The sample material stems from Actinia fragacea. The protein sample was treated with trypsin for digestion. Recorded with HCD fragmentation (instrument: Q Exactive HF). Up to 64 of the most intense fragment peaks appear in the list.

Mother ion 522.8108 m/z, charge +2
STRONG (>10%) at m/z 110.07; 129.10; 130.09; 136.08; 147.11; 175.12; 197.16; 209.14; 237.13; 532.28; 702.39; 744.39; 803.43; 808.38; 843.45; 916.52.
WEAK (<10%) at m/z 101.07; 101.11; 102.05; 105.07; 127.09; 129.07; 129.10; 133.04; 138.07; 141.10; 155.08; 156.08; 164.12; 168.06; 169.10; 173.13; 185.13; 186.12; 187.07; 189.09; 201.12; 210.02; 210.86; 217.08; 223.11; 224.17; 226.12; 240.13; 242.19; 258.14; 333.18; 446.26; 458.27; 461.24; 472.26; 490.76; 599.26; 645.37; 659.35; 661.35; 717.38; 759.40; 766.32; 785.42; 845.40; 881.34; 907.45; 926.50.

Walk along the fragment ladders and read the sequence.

Charge 2+ and m/z 522.8108 put the neutral mass of the precursor at 1043.607 Da.

From the C-terminus, the y series, with water plus one proton (19.018) as its origin:
y1 175.12: +156.10 = R
y(n) 461.24: +286.12 = an unassigned stretch
y(n) 532.28: +71.04 = A
y(n) 645.37: +113.09 = L/I
y(n) 702.39: +57.02 = G
y(n) 803.43: +101.04 = T
y(n) 916.52: +113.09 = L/I
From the final y ion to the whole peptide (MH+): 128.09 = K

These singly charged ions give only part of the sequence: KLTGLA<gap 286.12>R. Each L may be isoleucine.

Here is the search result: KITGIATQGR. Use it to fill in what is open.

Gap 286.12 -> TQG (286.128)
Total: 1043.609 Da calculated, 1043.607 Da from the precursor.

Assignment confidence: very strong
Assignments: 101.07 -> Imm-Q, 101.11 -> a1+, 175.12 -> y1+, 224.17 -> b2-H2O+, 242.19 -> b2+, 461.24 -> y4+, 532.28 -> y5+, 645.37 -> y6+, 702.39 -> y7+, 785.42 -> y8-H2O+, 803.43 -> y8+, 916.52 -> y9+